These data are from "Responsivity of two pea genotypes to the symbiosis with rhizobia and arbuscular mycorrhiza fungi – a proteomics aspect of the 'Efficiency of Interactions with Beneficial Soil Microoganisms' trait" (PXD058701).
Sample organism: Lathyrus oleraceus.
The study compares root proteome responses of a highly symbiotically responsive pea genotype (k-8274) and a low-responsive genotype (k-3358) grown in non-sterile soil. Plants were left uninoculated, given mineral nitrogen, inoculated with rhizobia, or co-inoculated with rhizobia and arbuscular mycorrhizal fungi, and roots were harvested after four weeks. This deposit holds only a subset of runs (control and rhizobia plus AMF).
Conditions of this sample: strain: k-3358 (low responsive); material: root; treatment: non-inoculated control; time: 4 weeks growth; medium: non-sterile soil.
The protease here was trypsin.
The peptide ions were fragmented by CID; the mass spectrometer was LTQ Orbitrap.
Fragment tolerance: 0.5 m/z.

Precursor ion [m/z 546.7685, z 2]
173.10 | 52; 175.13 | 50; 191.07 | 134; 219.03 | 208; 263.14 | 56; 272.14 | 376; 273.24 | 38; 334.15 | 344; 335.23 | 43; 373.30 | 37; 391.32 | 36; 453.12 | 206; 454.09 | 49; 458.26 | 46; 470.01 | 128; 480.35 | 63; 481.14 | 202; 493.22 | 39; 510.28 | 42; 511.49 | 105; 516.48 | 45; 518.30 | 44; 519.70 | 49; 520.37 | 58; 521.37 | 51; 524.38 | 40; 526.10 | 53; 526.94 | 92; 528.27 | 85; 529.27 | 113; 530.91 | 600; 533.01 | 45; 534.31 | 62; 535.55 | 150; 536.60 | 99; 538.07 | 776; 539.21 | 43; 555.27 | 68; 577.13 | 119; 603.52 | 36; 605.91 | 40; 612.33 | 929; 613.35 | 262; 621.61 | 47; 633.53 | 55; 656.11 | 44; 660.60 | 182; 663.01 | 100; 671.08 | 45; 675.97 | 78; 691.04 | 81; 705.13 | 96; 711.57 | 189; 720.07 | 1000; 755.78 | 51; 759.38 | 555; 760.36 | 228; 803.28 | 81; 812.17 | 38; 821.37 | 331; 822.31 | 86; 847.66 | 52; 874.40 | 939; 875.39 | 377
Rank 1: AFDFGPWPR (very strong)
PTMs: none
Molecular formula: C54H69N13O12
Calculated monoisotopic mass: 1091.5189 Da
Bond coverage: 8 of 8
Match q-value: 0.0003
Protein match: aldehyde dehydrogenase (NAD(+)) (KIW84_043710, A0A9D5APG0)
Protein positions: 110-118
Organism: Pisum sativum
Neutral mass: 1091.522 Da
Residues the ladder does not order: none
Peak identities:
173.10 | 52 = unassigned; 175.13 | 50 = y1; 191.07 | 134 = a2; 219.03 | 208 = b2; 263.14 | 56 = unassigned; 272.14 | 376 = y2; 273.24 | 38 = unassigned; 334.15 | 344 = b3; 335.23 | 43 = unassigned; 373.30 | 37 = unassigned; 391.32 | 36 = unassigned; 453.12 | 206 = unassigned; 454.09 | 49 = unassigned; 458.26 | 46 = y3; 470.01 | 128 = unassigned; 480.35 | 63 = unassigned; 481.14 | 202 = b4; 493.22 | 39 = unassigned; 510.28 | 42 = unassigned; 511.49 | 105 = y8^2; 516.48 | 45 = unassigned; 518.30 | 44 = unassigned; 519.70 | 49 = unassigned; 520.37 | 58 = unassigned; 521.37 | 51 = unassigned; 524.38 | 40 = unassigned; 526.10 | 53 = unassigned; 526.94 | 92 = unassigned; 528.27 | 85 = unassigned; 529.27 | 113 = unassigned; 530.91 | 600 = unassigned; 533.01 | 45 = unassigned; 534.31 | 62 = unassigned; 535.55 | 150 = unassigned; 536.60 | 99 = unassigned; 538.07 | 776 = parent-18^2; 539.21 | 43 = unassigned; 555.27 | 68 = y4; 577.13 | 119 = unassigned; 603.52 | 36 = unassigned; 605.91 | 40 = unassigned; 612.33 | 929 = y5; 613.35 | 262 = y5+i; 621.61 | 47 = unassigned; 633.53 | 55 = unassigned; 656.11 | 44 = unassigned; 660.60 | 182 = unassigned; 663.01 | 100 = unassigned; 671.08 | 45 = unassigned; 675.97 | 78 = unassigned; 691.04 | 81 = unassigned; 705.13 | 96 = unassigned; 711.57 | 189 = unassigned; 720.07 | 1000 = unassigned; 755.78 | 51 = unassigned; 759.38 | 555 = y6; 760.36 | 228 = y6+i; 803.28 | 81 = b7-18; 812.17 | 38 = unassigned; 821.37 | 331 = b7; 822.31 | 86 = b7+i; 847.66 | 52 = unassigned; 874.40 | 939 = y7; 875.39 | 377 = y7+i